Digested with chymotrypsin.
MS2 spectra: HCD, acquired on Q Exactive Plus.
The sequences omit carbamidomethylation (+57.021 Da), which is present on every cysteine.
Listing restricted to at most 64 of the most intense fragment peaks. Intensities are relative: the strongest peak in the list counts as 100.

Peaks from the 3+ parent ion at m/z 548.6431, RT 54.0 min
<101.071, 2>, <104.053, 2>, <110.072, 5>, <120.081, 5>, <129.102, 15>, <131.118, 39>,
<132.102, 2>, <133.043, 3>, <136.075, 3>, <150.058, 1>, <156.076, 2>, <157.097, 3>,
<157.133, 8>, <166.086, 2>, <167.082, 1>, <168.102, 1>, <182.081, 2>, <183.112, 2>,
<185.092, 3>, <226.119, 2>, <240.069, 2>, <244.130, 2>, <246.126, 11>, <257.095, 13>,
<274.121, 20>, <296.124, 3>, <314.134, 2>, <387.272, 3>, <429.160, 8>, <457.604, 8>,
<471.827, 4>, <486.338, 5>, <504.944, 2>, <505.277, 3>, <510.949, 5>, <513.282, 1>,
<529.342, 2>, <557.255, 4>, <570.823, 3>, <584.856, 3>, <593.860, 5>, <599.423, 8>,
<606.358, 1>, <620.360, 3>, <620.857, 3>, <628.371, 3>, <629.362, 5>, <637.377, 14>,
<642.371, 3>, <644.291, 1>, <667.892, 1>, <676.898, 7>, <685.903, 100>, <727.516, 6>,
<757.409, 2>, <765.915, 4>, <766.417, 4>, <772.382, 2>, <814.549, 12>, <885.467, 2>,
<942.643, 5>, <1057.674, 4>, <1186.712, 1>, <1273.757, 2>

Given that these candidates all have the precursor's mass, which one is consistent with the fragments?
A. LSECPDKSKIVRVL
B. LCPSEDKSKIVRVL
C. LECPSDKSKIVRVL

It's B: LCPSEDKSKIVRVL.

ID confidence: near certain
Matched peaks: 132.102 = y1, 133.043 = imm. C(cam), 157.097 = int. PS-CO, 167.082 = int. PS-H2O, 185.092 = int. PS, 244.130 = int. DK, 246.126 = a2, 274.121 = b2, 296.124 = int. PSE-H2O, 314.134 = int. PSE, 387.272 = y3, 429.160 = int. PSED, 457.604 = y12+++, 471.827 = y8++, 486.338 = y4, 510.949 = y13+++, 529.342 = y9++, 557.255 = int. PSEDK, 584.856 = y10-H2O++, 593.860 = y10++, 599.423 = y5, 628.371 = y11-H2O++, 637.377 = y11++, 644.291 = int. PSEDKS, 676.898 = y12-H2O++, 685.903 = y12++, 727.516 = y6, 757.409 = y13-NH3++, 765.915 = y13++, 766.417 = y13++ isotope, 814.549 = y7, 942.643 = y8, 1057.674 = y9, 1186.712 = y10